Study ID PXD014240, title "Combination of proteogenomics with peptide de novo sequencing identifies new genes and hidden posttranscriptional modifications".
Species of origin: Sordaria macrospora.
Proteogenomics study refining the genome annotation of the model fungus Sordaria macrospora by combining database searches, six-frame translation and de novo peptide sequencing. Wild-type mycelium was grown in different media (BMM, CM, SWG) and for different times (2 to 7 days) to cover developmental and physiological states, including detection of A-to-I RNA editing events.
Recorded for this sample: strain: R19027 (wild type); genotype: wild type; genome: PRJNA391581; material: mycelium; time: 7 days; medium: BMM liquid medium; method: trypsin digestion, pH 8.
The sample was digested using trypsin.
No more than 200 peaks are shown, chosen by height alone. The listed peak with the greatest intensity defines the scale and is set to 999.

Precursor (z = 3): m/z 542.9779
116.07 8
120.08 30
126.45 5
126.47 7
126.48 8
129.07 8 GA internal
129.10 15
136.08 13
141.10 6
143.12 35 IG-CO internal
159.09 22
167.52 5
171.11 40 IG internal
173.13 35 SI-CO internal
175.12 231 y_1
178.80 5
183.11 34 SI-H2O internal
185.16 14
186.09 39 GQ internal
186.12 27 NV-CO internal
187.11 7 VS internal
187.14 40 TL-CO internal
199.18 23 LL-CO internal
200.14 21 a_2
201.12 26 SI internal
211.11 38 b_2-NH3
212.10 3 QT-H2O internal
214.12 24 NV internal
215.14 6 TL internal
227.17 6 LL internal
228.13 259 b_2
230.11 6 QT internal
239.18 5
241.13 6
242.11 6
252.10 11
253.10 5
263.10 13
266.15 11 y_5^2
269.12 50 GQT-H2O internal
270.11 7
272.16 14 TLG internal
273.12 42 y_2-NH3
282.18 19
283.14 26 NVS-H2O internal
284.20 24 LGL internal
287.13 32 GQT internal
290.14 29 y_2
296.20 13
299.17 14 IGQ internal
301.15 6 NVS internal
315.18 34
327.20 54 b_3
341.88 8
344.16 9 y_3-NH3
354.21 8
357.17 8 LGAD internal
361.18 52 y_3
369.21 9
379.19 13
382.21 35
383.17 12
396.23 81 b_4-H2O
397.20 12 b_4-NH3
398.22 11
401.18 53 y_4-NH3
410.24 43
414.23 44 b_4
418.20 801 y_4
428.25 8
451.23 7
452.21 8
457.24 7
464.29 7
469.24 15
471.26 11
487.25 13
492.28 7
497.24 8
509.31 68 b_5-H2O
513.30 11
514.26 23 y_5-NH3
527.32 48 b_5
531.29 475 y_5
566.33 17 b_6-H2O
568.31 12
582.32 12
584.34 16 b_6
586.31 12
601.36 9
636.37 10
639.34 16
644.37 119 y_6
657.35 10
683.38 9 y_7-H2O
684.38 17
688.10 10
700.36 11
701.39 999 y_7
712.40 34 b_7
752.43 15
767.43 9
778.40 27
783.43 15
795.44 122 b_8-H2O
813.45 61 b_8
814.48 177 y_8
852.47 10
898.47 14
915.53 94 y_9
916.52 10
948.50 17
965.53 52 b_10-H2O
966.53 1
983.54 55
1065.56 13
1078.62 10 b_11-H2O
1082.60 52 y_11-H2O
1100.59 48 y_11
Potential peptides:
1) INVSIGQTLGLLGADR (0.99)
Calculated mass: 1625.9101 Da
Intensity explained: 85%
Bond coverage: 14 of 15
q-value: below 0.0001
Source protein: NADP-dependent oxidoreductase domain-containing protein (SMACR_01143, A0A8S8ZTS8)
Measured neutral mass: 1625.912 Da
Order taken from the database: I1-N2